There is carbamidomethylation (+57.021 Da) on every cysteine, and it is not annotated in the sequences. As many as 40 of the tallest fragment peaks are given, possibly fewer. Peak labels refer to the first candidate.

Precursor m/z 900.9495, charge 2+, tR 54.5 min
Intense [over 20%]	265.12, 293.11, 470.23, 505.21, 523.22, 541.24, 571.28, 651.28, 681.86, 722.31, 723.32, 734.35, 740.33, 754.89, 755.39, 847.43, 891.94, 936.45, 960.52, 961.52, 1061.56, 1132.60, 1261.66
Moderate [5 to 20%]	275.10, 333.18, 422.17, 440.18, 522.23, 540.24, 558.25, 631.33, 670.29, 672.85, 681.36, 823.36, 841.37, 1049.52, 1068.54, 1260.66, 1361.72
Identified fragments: a2 = 265.12, b2-18 = 275.10, b2 = 293.11, y3 = 333.18, b3-18 = 422.17, b3 = 440.18, y4 = 470.23, b4-18 = 523.22, b4 = 541.24, y5 = 571.28, b5-18 = 651.28, y12-17(2+) = 672.85, y12(2+) = 681.36, b6-18 = 722.31, y6 = 734.35, b6 = 740.33, y13(2+) = 754.89, y13(2+)+i = 755.39, b7-18 = 823.36, b7 = 841.37, y7 = 847.43, p-18(2+) = 891.94, b8-18 = 936.45, y8 = 960.52, y8+i = 961.52, b9-18 = 1049.52, y9 = 1061.56, y10 = 1132.60, y11 = 1260.66, y11+i = 1261.66, y12 = 1361.72
Suggested sequence: EYFTQATLLYTHADK (very high, 99%)
Modified residues: none
Theoretical neutral mass: 1799.8730 Da
Precursor error: +6.3 ppm
Explained intensity: 85%
Bond coverage: 11 of 14
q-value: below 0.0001

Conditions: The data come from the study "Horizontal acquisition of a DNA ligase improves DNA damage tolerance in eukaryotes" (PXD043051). The sample derives from Adineta vaga. Sample conditions: material: whole animal soluble protein extract. Enzymatic digestion was performed using trypsin. Run on timsTOF Pro.